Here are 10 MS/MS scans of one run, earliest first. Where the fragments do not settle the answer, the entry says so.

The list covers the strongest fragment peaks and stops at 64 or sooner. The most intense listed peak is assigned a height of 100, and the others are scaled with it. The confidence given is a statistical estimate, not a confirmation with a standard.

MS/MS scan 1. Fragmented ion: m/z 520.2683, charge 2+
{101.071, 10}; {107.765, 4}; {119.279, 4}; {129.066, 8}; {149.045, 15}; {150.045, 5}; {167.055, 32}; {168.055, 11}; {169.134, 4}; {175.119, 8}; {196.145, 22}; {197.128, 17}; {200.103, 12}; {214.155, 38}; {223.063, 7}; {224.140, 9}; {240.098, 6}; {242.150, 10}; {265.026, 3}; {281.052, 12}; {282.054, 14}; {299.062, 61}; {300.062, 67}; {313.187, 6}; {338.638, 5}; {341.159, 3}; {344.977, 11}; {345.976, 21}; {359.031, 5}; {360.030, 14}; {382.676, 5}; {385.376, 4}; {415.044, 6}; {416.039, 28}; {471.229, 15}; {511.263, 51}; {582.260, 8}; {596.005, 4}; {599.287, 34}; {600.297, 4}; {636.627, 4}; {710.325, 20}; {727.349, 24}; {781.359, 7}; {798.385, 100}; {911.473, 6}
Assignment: QIAQQD[Dehydrated]AQR
Probability: 0.85
Alternative assignments: other (prob. 0.15)
Mods: dehydration on D6; Formula: C42H70N16O15; Backbone bonds with an ion: 6 of 8; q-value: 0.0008; Source protein: Prohibitin-2 (PHB2, P50085); Organism: Saccharomyces cerevisiae; Observed mass: 1038.522 Da
Peak identities:
a1: 101.071
y1: 175.119
internal-AQ: 200.103
a2: 214.155
b2-H2O: 224.140
b2: 242.150
b3: 313.187
y4: 471.229
precursor-H2O++: 511.263
y5-NH3: 582.260
y5: 599.287
y6-NH3: 710.325
y6: 727.349
y7-NH3: 781.359
y7: 798.385
y8: 911.473

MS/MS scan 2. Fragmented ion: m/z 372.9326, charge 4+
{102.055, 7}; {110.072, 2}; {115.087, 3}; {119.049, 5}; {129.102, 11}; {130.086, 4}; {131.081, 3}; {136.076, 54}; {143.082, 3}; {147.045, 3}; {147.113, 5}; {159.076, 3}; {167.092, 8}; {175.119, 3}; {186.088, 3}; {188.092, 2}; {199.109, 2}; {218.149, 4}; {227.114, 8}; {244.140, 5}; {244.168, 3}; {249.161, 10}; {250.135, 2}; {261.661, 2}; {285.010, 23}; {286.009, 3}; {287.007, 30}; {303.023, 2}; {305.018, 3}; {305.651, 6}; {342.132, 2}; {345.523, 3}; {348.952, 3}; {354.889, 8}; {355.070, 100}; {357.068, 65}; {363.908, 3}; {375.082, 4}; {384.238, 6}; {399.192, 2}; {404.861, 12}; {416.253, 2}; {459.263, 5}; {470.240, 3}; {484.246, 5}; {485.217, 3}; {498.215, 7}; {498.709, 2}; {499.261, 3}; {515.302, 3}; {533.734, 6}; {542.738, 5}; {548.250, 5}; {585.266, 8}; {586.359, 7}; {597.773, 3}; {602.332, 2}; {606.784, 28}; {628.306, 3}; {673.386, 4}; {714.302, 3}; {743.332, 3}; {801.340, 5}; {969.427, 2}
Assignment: YISRPEDESH[Carbamidomethyl]AK
Probability: 0.75
Alternative assignments: other (prob. 0.25)
Observed mass: 1487.701 Da
Peak identities:
immonium E: 102.055
immonium H: 110.072
y1-H2O: 129.102
y1-NH3: 130.086
immonium Y: 136.076
y1: 147.113
y4+++: 167.092
y2: 218.149
a2: 249.161
y4++: 250.135
y5-H2O++: 305.651
internal-PED: 342.132
y10+++: 404.861
y8++: 485.217
y4: 499.261
y10-H2O++: 597.773
y10++: 606.784
y5: 628.306
y6: 743.332
y8: 969.427

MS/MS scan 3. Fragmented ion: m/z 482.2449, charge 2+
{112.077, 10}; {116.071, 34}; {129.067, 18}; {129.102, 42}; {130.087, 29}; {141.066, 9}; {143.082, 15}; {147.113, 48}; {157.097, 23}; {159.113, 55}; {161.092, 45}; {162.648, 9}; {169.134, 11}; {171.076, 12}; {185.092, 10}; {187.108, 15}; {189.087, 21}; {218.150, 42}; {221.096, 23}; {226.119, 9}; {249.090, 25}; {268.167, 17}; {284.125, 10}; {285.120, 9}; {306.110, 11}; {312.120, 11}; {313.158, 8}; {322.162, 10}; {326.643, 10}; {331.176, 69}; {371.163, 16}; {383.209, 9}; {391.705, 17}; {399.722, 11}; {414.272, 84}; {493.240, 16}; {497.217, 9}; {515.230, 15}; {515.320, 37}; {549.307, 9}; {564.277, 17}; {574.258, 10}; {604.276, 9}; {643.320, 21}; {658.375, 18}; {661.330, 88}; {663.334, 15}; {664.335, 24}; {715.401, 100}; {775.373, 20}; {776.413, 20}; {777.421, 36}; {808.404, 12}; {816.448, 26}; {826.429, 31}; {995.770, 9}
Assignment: M[Oxidation]TGE[Methyl]TPVAK
Probability: 0.90
Mods: oxidation on M1 and methylation on E4; Formula: C40H70N10O15S; Backbone bonds with an ion: 7 of 8; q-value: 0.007; Source protein: Citrate/oxoglutarate carrier protein (YHM2, Q04013); Organism: Saccharomyces cerevisiae; Observed mass: 962.475 Da
Peak identities:
y1-H2O: 129.102
y1-NH3: 130.087
y1: 147.113
b2-CH4SO: 185.092
y2: 218.150
a2: 221.096
b2: 249.090
internal-PVA: 268.167
b3: 306.110
y8-H2O++: 399.722
y4: 414.272
y5: 515.320
y6: 658.375
y7: 715.401
y8: 816.448

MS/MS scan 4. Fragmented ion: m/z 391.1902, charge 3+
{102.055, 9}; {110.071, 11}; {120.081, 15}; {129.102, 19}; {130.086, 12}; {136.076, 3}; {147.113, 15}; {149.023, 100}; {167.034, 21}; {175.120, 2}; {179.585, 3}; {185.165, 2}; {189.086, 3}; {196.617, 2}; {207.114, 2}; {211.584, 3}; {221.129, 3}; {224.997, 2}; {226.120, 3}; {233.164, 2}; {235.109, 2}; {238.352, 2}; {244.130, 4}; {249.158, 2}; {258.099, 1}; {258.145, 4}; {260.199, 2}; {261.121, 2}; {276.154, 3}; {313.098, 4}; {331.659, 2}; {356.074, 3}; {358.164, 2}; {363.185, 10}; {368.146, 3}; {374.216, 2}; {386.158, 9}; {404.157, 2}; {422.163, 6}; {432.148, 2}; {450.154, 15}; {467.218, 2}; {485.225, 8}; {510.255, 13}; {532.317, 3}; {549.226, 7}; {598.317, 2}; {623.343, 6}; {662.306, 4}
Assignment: [Formyl]-M[Oxidation]HHVLFSEK
Probability: 0.80
Alternative assignments: [Formyl]-MH[Oxidation]HVLFSEK (prob. 0.05); other (prob. 0.15)
The site of the modification is ambiguous.
Source protein: MIOREX complex component 3 (MRX3, P38172); Organism: Saccharomyces cerevisiae; Observed mass: 1170.549 Da
Peak identities (best match):
immonium E: 102.055
immonium H: 110.071
immonium F: 120.081
y1-H2O: 129.102
y1-NH3: 130.086
y1: 147.113
y2-H2O: 258.145
y2: 276.154
b2: 313.098
b5++: 331.659
y3: 363.185
b3-CH4SO: 386.158
a3: 422.163
b3-H2O: 432.148
b3: 450.154
b4-CH4SO: 485.225
y4: 510.255
b4: 549.226
y5: 623.343
b5: 662.306

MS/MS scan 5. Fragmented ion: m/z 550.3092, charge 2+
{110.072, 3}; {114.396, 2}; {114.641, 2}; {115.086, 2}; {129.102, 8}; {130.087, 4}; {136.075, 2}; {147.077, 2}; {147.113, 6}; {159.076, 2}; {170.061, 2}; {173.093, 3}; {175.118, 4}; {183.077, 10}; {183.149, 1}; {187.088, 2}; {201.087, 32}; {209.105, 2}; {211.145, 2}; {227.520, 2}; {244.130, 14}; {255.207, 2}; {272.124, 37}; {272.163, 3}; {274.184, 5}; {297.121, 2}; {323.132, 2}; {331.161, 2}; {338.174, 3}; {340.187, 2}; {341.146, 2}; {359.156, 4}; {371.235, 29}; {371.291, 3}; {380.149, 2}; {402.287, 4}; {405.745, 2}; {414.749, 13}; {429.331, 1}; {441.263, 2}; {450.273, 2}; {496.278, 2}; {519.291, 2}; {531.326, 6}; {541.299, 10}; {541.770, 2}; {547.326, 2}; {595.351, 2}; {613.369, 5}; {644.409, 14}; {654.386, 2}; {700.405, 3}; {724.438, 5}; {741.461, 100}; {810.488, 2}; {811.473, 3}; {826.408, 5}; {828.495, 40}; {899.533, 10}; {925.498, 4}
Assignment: [Formyl]-TAASPIERVK
Probability: 0.90
Mods: formylation on the N-terminus; Formula: C47H82N14O16; Backbone bonds with an ion: 7 of 9; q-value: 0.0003; Observed mass: 1098.604 Da
Peak identities:
y1-H2O: 129.102
y1-NH3: 130.087
y1: 147.113
internal-AS: 159.076
a2: 173.093
b2-H2O: 183.077
internal-PI-CO: 183.149
b2: 201.087
internal-PI: 211.145
a3: 244.130
b3: 272.124
a4: 331.161
internal-PIE: 340.187
b4-H2O: 341.146
b4: 359.156
y6++: 371.235
y3: 402.287
y7-H2O++: 405.745
y7++: 414.749
y8-H2O++: 441.263
y8++: 450.273
y4: 531.326
precursor-H2O++: 541.299
y5: 644.409
y6-NH3: 724.438
y6: 741.461
y7-H2O: 810.488
y7-NH3: 811.473
y7: 828.495
y8: 899.533

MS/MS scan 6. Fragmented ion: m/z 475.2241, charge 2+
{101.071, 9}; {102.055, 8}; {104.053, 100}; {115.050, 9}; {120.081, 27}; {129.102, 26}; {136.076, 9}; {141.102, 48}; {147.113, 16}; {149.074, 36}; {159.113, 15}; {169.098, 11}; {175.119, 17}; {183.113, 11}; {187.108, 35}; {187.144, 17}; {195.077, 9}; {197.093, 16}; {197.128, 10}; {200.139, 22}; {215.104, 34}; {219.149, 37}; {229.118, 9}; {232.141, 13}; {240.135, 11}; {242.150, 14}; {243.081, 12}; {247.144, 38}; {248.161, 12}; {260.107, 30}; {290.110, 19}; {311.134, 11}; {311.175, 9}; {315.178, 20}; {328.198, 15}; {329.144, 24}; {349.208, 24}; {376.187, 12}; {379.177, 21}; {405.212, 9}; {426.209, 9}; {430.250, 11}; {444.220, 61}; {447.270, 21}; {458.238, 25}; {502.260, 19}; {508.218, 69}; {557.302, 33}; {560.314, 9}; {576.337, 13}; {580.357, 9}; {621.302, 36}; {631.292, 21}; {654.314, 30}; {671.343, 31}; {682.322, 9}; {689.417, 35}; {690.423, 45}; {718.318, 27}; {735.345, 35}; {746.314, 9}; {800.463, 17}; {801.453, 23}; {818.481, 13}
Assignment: [Formyl]-SVNIEM[Oxidation]GR
Probability: 0.80
Alternative assignments: S[Formyl]VNIEM[Oxidation]GR (prob. 0.05); other (prob. 0.15)
The site of the modification is ambiguous.
Source protein: Small ribosomal subunit protein bS18m (RSM18, P40033); Organism: Saccharomyces cerevisiae; Observed mass: 948.434 Da
Peak identities (best match):
immonium E: 102.055
immonium M: 104.053
y1: 175.119
a2: 187.108
b2-H2O: 197.093
b2: 215.104
y2: 232.141
b3-H2O: 311.134
y3-CH4SO: 315.178
b3: 329.144
y3: 379.177
y4-CH4SO: 444.220
y4: 508.218
y5-CH4SO: 557.302
y5: 621.302
b6-CH4SO: 654.314
y6-CH4SO: 671.343
b6: 718.318
y6: 735.345

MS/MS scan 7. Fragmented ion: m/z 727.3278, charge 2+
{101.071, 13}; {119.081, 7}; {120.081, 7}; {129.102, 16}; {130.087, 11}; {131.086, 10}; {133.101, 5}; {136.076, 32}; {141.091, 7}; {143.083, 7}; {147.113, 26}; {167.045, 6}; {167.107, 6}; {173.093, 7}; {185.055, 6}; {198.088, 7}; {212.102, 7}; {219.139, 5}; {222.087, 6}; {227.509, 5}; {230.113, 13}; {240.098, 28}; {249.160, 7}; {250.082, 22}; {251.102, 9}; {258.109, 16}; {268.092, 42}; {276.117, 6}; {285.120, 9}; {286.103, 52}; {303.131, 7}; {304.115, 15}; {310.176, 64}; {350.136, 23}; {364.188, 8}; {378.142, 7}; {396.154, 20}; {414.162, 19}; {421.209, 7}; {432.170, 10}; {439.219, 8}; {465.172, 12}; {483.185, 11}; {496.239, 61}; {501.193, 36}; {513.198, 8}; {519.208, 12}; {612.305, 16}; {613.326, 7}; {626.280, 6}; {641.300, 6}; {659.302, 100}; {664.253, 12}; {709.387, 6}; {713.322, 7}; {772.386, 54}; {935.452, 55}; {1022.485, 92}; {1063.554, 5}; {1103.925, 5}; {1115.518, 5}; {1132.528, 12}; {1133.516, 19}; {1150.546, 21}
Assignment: [Formyl]-SSTQSYIYGEYK
Probability: 0.90
Mods: formylation on the N-terminus; Formula: C65H92N14O24; Backbone bonds with an ion: 9 of 11; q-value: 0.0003; Source protein: Small ribosomal subunit protein uS2m (MRP4, P32902); Organism: Saccharomyces cerevisiae; Observed mass: 1452.641 Da
Peak identities:
immonium Q: 101.071
y1-H2O: 129.102
y1-NH3: 130.087
immonium Y: 136.076
y1: 147.113
b2-H2O: 185.055
internal-TQ-H2O: 212.102
internal-TQ: 230.113
internal-SY: 251.102
a3: 276.117
b3-H2O: 286.103
b3: 304.115
y2: 310.176
internal-YGE: 350.136
internal-SYI: 364.188
b4-H2O: 414.162
y3-H2O: 421.209
b4: 432.170
y3: 439.219
y4: 496.239
b5-H2O: 501.193
internal-YGEY: 513.198
b5: 519.208
y5-H2O: 641.300
y5: 659.302
b6-H2O: 664.253
y6: 772.386
y7: 935.452
y8: 1022.485
y9-H2O: 1132.528
y9-NH3: 1133.516
y9: 1150.546

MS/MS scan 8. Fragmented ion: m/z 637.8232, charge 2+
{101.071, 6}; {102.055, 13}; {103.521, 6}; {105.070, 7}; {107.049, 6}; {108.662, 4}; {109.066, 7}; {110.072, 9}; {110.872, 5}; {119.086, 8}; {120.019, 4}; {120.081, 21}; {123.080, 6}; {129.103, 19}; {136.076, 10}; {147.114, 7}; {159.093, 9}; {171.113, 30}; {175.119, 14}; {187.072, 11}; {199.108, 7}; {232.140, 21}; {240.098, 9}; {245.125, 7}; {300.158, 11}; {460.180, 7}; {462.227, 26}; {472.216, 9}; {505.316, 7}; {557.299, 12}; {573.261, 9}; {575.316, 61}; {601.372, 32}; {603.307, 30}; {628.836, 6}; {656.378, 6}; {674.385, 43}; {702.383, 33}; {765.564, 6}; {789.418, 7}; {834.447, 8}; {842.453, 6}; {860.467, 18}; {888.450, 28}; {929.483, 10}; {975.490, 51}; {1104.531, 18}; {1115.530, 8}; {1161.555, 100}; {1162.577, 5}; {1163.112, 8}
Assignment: IGES[Formyl]WVITEGR
Probability: 0.85
Alternative assignments: other (prob. 0.15)
Mods: formylation on S4; Formula: C56H87N15O19; Backbone bonds with an ion: 9 of 10; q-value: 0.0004; Source protein: Cytochrome c oxidase subunit 26, mitochondrial (COX26, Q2V2P9); Organism: Saccharomyces cerevisiae; Observed mass: 1273.632 Da
Peak identities:
immonium E: 102.055
immonium W: 159.093
b2: 171.113
y1: 175.119
internal-GE: 187.072
y2: 232.140
b3: 300.158
y4: 462.227
y5-H2O: 557.299
y5: 575.316
y6-H2O: 656.378
y6: 674.385
y7-H2O: 842.453
y7: 860.467
y8: 975.490
y9: 1104.531
y10: 1161.555

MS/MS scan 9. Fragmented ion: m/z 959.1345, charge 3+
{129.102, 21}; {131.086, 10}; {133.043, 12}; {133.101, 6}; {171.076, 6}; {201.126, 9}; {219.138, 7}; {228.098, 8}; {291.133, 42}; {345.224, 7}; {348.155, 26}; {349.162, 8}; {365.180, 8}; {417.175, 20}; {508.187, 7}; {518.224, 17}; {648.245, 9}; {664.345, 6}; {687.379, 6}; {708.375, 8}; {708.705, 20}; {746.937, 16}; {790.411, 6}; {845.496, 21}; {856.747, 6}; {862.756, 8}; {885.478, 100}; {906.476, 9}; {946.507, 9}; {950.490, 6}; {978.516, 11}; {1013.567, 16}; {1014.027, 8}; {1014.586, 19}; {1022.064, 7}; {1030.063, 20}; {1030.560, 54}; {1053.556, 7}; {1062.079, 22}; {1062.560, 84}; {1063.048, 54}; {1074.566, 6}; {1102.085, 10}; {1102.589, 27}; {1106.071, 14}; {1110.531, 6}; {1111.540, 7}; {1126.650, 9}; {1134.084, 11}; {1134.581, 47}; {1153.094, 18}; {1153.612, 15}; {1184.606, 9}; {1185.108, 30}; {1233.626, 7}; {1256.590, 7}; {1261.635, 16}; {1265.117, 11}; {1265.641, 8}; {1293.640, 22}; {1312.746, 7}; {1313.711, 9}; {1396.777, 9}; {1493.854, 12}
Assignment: [Formyl]-YVGC[Carbamidomethyl]TGSPAGSHTIM[Oxidation]WLKPTVNEVAR
Probability: 0.35
Alternative assignments: other (prob. 0.65)
Observed mass: 2874.382 Da
Peak identities:
immonium C(cam): 133.043
b2: 291.133
y3: 345.224
b3: 348.155
b4: 508.187
b6-H2O: 648.245
y6: 687.379
y8: 885.478
y9: 1013.567
y21-CH4SO++: 1102.085
y10: 1126.650
y21++: 1134.084
y22++: 1184.606
y11: 1312.746

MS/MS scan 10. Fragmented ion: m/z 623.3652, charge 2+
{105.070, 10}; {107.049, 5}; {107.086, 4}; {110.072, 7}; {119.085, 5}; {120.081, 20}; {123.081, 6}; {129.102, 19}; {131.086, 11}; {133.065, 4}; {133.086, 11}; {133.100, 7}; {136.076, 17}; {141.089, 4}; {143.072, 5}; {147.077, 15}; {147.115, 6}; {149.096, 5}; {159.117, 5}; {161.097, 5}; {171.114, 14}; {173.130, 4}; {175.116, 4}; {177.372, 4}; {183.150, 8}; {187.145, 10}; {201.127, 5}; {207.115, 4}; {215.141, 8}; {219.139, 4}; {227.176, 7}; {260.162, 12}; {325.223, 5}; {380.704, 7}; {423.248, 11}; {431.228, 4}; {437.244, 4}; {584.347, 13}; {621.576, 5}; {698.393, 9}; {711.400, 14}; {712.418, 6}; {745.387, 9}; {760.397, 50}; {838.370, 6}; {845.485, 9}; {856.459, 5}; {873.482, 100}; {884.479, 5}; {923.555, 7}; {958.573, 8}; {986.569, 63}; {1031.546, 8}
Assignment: KPVSFSNILLGA
Probability: 0.75
Alternative assignments: other (prob. 0.25)
Observed mass: 1244.716 Da
Peak identities:
immonium F: 120.081
y2: 147.077
internal-LG: 171.114
internal-IL: 227.176
y3: 260.162
b3: 325.223
b7++: 380.704
internal-PVSF: 431.228
b8++: 437.244
b7: 760.397
a8: 845.485
b8-NH3: 856.459
b8: 873.482
a9: 958.573
b9: 986.569

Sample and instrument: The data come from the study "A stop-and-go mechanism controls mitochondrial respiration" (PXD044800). Sample organism: Saccharomyces cerevisiae. The study asks how assembly of respiratory complex IV and ATP synthase (complex V) is coordinated in yeast mitochondria, identifying the protein Mra1 as a brake on complex IV assembly. Mitochondria from wild-type and knockout yeast were analysed by complexome profiling (blue-native gel slices) and by differential label-free proteomics of triplicate mitochondrial preparations. Proteolytic enzyme: trypsin. MS/MS acquired on Orbitrap Exploris 480.